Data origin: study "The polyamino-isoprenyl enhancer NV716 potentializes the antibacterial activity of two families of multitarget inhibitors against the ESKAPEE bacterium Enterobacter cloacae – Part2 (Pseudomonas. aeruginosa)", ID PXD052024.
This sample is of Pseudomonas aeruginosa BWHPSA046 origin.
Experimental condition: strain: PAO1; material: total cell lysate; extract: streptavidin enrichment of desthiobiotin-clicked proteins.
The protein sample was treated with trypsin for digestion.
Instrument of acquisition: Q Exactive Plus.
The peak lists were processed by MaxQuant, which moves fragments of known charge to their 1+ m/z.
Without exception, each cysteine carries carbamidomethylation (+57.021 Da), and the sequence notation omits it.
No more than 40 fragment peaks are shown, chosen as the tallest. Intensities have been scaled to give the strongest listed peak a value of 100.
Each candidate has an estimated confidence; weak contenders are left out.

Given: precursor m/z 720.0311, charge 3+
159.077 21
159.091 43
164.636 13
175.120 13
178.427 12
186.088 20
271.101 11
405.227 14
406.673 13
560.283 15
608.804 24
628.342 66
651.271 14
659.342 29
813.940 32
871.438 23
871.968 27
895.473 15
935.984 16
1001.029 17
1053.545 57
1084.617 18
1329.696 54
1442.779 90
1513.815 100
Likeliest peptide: ASEEDLALLYPGRDPGEVAR
ID confidence: high, 99%
Elemental formula: C93H148N26O33 | Calculated mass: 2157.0702 Da | Cleavages seen: 10 of 19 | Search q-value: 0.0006 | Measured neutral mass: 2157.071 Da | Order not shown by the fragments: A1-S2, E4-D5, P11-D14, P15-A19
Peaks accounted for: 175.120 = y1, 628.342 = y6, 1053.545 = y10, 608.804 = y11++, 1329.696 = y12, 1442.779 = y13, 1513.815 = y14, 813.940 = y15++, 935.984 = y17++, 159.077 = b2